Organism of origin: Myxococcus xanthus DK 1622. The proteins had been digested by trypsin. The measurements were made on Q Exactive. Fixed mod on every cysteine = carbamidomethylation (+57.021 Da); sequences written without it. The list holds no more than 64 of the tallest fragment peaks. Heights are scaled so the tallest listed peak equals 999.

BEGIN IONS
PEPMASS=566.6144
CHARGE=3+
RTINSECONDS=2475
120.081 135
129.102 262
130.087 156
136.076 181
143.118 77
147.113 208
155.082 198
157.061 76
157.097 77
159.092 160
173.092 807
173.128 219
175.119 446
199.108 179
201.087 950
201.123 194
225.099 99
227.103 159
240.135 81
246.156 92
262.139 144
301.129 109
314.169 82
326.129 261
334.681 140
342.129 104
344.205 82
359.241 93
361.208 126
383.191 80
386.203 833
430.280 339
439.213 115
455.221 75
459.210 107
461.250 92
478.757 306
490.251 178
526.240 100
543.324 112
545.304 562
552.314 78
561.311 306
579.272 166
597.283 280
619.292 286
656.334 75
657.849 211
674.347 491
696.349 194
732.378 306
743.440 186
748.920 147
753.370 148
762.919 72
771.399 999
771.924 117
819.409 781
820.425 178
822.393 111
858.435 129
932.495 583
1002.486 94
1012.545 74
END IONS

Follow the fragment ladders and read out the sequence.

The precursor at m/z 566.6144 with charge 3+ has a neutral mass of 1696.821 Da.

y series (read from the C-terminus; start 19.018, water plus a proton):
y1 175.119: +156.101 = R
y2 246.156: +71.037 = A
y3 359.241: +113.085 = L/I
y4 430.280: +71.039 = A
y5 545.304: +115.024 = D
y6 674.347: +129.043 = E
y7 771.399: +97.052 = P
y8 858.435: +87.036 = S
y10 1002.486: +144.051 = a gap that fits G + S (order open)
From the last y ion up to MH+: 695.34 = a gap, left open

b ions, from the N-terminus, starting at a proton (1.007):
b? 326.129: +325.122 = a gap, left open
b? 439.213: +113.084 = L/I
b? 526.240: +87.027 = S
b? 597.283: +71.043 = A
b? 696.349: +99.066 = V
b? 753.370: +57.021 = G

Across the two ladders, b 753.370 to the complement of y 858.435: 87.03 = S

Together the steps give [325.122 Da]LSAVGSSPEDALAR, with each open stretch written as its mass. L is written for L/I.

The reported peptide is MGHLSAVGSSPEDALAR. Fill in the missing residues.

325.122 Da is MGH, whose residues add up to 325.121.
Calculated mass 1696.820 Da; observed 1696.821 Da.

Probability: 0.99
Identified fragments:
y1 175.119
y2 246.156
b3 326.129
internal-PED 342.129
y3 359.241
y7^2 386.203
y4 430.280
b4 439.213
b10-18^2 455.221
b5 526.240
y5 545.304
b6-18 579.272
b6 597.283
y6-18 656.334
y6 674.347
b7 696.349
b8 753.370
y7 771.399
b9-18 822.393
y8 858.435
y10 1002.486
Likely also present: AELSIEEVDK/2 at m/z 566.79, with y1 147.113, b2 201.087, y2 262.139, b3 314.169, y3 361.208, y4 490.251, y5 619.292, y6 732.378, y7 819.409, y8 932.495